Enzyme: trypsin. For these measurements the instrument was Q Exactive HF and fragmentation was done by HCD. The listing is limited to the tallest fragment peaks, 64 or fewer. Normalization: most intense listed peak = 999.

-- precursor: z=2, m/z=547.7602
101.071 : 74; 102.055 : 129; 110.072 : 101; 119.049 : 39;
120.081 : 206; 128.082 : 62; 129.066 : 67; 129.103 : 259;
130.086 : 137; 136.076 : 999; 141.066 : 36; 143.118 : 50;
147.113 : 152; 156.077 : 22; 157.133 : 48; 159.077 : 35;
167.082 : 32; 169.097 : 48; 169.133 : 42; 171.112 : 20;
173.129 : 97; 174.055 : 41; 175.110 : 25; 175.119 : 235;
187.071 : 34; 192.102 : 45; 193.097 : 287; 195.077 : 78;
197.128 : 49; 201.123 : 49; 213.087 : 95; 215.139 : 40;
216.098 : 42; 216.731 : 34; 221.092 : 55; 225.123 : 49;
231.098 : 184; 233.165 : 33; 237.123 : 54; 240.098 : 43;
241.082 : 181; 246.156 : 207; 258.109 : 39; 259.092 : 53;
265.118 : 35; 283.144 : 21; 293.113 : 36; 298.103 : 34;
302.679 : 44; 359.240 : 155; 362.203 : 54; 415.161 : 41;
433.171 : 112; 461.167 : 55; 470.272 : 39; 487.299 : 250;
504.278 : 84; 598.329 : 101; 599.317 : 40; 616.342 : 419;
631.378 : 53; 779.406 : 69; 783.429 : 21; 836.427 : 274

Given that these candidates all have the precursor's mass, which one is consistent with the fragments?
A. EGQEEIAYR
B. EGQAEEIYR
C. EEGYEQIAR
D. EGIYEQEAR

It's C: EEGYEQIAR. The counts of b and y ions that match are 2 for A, 2 for B, 8 for C and 3 for D.

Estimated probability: 0.99
Ions assigned: 136.08 (imm Y), 616.34 (y5), 193.10 (int(GY-CO)), 836.43 (y7), 487.30 (y4), 175.12 (y1), 246.16 (y2), 231.10 (a2), 241.08 (b2-H2O), 359.24 (y3), 102.06 (a1), 598.33 (y5-H2O), 101.07 (imm Q), 779.41 (y6), 221.09 (int(GY)), 461.17 (b4-H2O), 259.09 (b2), 240.10 (int(EQ-H2O)), 599.32 (y5-NH3), 470.27 (y4-NH3), 258.11 (int(EQ)), 293.11 (int(YE)), 265.12 (int(YE-CO)), 159.08 (int(EG-CO)), 298.10 (b3-H2O), 187.07 (int(EG))